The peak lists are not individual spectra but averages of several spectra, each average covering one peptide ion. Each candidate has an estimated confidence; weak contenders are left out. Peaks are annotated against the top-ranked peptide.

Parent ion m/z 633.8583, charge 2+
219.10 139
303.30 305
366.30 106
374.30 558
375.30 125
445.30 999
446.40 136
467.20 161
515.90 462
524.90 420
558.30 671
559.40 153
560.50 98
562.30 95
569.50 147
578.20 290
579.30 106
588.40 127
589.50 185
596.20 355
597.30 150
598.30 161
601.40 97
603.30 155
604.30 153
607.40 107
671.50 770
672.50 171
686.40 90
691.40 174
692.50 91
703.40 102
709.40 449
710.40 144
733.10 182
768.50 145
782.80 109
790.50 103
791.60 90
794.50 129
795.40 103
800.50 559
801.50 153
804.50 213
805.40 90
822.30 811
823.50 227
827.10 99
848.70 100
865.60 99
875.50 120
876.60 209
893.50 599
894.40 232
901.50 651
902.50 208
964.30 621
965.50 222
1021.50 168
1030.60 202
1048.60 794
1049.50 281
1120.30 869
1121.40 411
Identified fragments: b2 at 219.10 | y3 at 303.30 | b3 at 366.30 | y4 at 374.30 | y4 M+1 at 375.30 | y5 at 445.30 | y5 M+1 at 446.40 | b4 at 467.20 | y10++ at 524.90 | y6 at 558.30 | y6 M+1 at 559.40 | b5-H2O at 578.20 | b5-H2O M+1 at 579.30 | b5 at 596.20 | b5 M+1 at 597.30 | y11++ at 598.30 | y7 at 671.50 | y7 M+1 at 672.50 | b6-H2O at 691.40 | b6-H2O M+1 at 692.50 | b6 at 709.40 | b6 M+1 at 710.40 | y8 at 800.50 | y8 M+1 at 801.50 | b7-H2O at 804.50 | b7-H2O M+1 at 805.40 | b7 at 822.30 | b8-H2O at 875.50 | b8 at 893.50 | b8 M+1 at 894.40 | y9 at 901.50 | y9 M+1 at 902.50 | b9 at 964.30 | b10 at 1021.50 | y10-H2O at 1030.60 | y10 at 1048.60 | y10 M+1 at 1049.50
Match: AFFTELLAAGVK (confident)
Mods: none
Protein match: Cardiolipin synthase A (clsA, P0A6H8)
Location: 383-394
Taxon: Escherichia coli

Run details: Sampled organism(s): Escherichia coli. Dissociation method: CID. Fragment masses are of low resolution, good to about 0.5 m/z.